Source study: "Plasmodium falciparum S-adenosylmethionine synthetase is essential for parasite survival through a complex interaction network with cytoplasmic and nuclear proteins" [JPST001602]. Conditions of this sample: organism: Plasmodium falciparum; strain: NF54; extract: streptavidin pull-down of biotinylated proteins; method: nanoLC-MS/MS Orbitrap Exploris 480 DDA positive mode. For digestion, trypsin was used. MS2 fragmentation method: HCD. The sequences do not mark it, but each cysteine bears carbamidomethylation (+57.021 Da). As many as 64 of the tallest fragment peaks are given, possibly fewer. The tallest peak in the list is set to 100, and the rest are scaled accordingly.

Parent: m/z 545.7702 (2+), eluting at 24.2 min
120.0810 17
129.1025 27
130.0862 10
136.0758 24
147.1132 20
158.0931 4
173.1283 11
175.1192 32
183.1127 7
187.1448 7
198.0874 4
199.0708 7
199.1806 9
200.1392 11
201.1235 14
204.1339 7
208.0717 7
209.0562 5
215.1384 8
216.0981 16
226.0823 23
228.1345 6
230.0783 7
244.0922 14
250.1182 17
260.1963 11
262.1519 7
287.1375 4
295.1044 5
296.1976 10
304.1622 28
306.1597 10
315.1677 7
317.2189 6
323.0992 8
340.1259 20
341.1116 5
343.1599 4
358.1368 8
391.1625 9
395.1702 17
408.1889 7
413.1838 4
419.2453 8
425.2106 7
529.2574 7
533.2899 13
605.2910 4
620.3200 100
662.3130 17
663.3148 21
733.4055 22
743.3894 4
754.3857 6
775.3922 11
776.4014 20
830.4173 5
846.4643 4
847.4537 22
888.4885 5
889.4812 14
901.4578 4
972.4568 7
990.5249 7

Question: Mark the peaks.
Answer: y1 = 175.1192, y2 = 306.1597, y3 = 419.2453, y4 = 533.2899, y5 = 620.3200, y6 = 733.4055, y7 = 847.4537, b2 = 244.0922, b3 = 358.1368, y1-NH3 = 158.0931, y7-NH3 = 830.4173, b2-H2O = 226.0823, b3-H2O = 340.1259, b3-NH3 = 341.1116, a2 = 216.0981, internal-NIS = 315.1677

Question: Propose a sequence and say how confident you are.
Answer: ENNISNLMR
Reliability: very strong

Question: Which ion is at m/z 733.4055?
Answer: You are looking at y6 at m/z 733.4055, which corresponds to the last 6 residues (ISNLMR), charge 1+.

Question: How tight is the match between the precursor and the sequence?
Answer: Theoretical m/z = 545.7691, thus error = +2.0 ppm.

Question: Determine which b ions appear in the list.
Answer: b2 and b3.